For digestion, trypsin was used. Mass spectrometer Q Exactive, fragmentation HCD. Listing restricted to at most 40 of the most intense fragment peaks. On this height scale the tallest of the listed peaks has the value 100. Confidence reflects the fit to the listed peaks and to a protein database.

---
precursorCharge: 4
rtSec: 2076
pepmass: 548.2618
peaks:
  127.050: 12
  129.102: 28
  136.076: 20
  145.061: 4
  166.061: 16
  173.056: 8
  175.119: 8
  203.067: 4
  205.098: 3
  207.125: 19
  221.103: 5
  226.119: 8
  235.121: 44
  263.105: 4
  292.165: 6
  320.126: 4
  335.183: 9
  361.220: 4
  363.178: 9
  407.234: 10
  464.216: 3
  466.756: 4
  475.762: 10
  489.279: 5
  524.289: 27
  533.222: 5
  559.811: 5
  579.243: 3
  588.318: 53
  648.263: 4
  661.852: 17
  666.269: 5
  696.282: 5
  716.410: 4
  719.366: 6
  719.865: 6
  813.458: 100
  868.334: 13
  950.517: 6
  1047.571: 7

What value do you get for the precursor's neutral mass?
Applying (m/z − 1.00728) × 4 yields 2189.018 Da.

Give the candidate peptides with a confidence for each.
- GDYKDSSDFGAPHPQVQSVR, 99%

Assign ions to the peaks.
136.076,imm. Y
145.061,a2
173.056,b2
175.119,y1
203.067,int. DS
205.098,int. FG
207.125,int. PH-CO
226.119,int. PQ
235.121,int. PH
263.105,int. DF
292.165,int. YK
320.126,int. DFG
361.220,y3
363.178,int. HPQ
407.234,y7++
464.216,b4
466.756,y8-H2O++
475.762,y8++
489.279,y4
524.289,y9++
559.811,y10++
579.243,b5
588.318,y11++
648.263,b6-H2O
661.852,y12++
666.269,b6
716.410,y6
719.366,y13++
719.865,y13++ M+1
813.458,y7
868.334,b8
950.517,y8
1047.571,y9

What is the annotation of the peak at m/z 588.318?
The ion at m/z 588.318 is y11++, corresponding to the last 11 residues (GAPHPQVQSVR), charge 2+.

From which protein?
Beta-crystallin B2 (CRYBB2, P43320), residues 169 to 188.

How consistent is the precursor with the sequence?
Compared with the calculated m/z (548.2607), the error amounts to +2.0 ppm.